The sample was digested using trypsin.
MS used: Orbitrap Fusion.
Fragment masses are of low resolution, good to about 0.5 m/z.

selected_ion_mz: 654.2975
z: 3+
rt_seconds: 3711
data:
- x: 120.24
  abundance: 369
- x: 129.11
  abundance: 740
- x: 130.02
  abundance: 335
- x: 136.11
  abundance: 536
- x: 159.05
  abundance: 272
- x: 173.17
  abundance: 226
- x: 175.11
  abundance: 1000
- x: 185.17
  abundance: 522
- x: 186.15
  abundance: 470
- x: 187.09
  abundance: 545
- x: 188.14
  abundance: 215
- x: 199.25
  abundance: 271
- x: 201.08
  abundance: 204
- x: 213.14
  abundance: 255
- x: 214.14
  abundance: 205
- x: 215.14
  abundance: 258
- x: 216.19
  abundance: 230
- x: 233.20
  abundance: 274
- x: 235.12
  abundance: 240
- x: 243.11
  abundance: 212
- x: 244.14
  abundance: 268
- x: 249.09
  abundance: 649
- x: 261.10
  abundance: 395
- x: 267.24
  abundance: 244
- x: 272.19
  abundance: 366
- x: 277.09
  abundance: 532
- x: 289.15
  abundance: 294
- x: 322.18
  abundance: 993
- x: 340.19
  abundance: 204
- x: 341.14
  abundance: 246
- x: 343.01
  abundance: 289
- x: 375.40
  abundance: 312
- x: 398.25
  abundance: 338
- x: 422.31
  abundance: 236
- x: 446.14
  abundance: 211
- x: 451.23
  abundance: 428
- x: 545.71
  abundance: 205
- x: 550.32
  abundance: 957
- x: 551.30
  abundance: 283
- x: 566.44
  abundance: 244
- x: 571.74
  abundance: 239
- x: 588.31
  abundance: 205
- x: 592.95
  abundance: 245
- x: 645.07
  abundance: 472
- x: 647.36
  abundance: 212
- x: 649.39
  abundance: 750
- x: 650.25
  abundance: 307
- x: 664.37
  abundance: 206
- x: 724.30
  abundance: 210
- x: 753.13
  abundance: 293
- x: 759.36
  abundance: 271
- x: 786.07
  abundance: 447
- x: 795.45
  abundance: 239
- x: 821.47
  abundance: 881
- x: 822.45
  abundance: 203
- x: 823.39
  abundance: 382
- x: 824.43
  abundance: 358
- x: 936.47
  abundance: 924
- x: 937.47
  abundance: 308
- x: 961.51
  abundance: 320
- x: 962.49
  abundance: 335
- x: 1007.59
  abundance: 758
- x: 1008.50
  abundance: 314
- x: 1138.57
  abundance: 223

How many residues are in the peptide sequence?
17 amino acid residues.

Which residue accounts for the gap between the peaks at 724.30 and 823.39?
Difference 99.09, in line with valine (V) (residue mass 99.07).

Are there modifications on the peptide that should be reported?
Modifications to report: none.

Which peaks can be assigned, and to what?
y1 +R	175.11
y2 +F	322.18
y3 +E	451.23
y4 +V	550.32
y5 +V	649.39
y7 +GD	821.47
y8 +D	936.47
y9 +A	1007.59
y10 +M	1138.57
b2 +ME	261.10
b4 +GK	446.14
b6 +DY	724.30
b7 +V	823.39
b2-H2O	243.11
a2	233.20
immonium F	120.24
immonium Y	136.11
y4 isotope	551.30
y5 isotope	650.25
y8 isotope	937.47
y9 isotope	1008.50

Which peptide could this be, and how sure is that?
MEGKDYVMADGDVVEFR
Confidence: high
Lower-ranked matches: -

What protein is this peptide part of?
Ribosome-binding ATPase YchF (ychF, A0R2T0), residues 342 to 358.

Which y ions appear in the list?
y1, y2, y3, y4, y5, y7, y8, y9 and y10.

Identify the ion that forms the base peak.
m/z: 175.11 | Ion: y1 | Description: the last residue (R), charge 1+

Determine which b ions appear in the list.
b2, b4, b6 and b7.